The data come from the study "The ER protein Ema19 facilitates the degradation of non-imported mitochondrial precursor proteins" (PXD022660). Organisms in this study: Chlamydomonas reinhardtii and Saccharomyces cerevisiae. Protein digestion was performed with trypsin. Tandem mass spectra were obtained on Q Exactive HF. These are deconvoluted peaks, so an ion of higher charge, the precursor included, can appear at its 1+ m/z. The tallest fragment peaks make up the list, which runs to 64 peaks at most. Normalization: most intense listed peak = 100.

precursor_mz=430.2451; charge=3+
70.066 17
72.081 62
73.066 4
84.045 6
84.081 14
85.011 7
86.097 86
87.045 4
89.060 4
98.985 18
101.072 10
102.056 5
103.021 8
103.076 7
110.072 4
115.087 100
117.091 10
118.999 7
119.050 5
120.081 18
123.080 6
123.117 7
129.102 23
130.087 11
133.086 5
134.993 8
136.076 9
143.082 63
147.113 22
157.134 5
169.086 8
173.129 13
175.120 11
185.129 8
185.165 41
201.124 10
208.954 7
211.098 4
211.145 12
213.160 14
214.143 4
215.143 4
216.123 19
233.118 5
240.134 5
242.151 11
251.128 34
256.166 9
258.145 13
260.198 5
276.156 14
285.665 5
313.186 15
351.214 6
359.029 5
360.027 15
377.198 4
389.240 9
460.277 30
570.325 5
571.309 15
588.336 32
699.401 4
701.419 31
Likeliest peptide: LGAAEKVSRTEK
Match confidence: 98%
PTMs: none; Chemical formula: C54H97N17O19; Mass error: -0.9 ppm; Intensity explained: 30%; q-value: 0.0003; Precursor neutral mass: 1287.713 Da
Ion assignments: {"imm. V": 72.081, "imm. E-H2O": 84.045, "imm. K-NH3": 84.081, "imm. L/I": 86.097, "imm. E": 102.056, "y1-H2O": 129.102, "y1-NH3": 130.087, "y1": 147.113, "b3": 242.151, "y2-H2O": 258.145, "y2": 276.156, "b6++": 285.665, "b4": 313.186, "y3": 377.198, "b6": 570.325}